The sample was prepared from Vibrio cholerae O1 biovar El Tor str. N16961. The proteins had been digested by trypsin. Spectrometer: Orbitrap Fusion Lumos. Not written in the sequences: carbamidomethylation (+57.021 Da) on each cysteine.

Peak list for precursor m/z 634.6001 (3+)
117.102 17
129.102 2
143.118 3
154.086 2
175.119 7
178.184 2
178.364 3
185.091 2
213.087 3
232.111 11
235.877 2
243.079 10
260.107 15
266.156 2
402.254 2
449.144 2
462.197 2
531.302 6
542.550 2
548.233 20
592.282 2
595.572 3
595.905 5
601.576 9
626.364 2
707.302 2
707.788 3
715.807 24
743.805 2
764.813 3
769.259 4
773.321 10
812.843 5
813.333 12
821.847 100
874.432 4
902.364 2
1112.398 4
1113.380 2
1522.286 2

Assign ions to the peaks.
y14^2 (821.847), y12^2 (715.807), y14^3 (548.233), b2 (260.107), y14-NH3^2 (813.333), a2 (232.111), y13^2 (773.321), y15^3 (601.576), y1 (175.119), y4 (531.302), y14-H2O^2 (812.843), y7 (874.432), y13-NH3^2 (764.813), int PD (213.087), y12-NH3^2 (707.302), y4^2 (266.156), y10^2 (592.282), int PD-CO (185.091), y3 (402.254)

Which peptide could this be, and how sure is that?
VCPDCSGHDEVDEARR (near certain, 99%)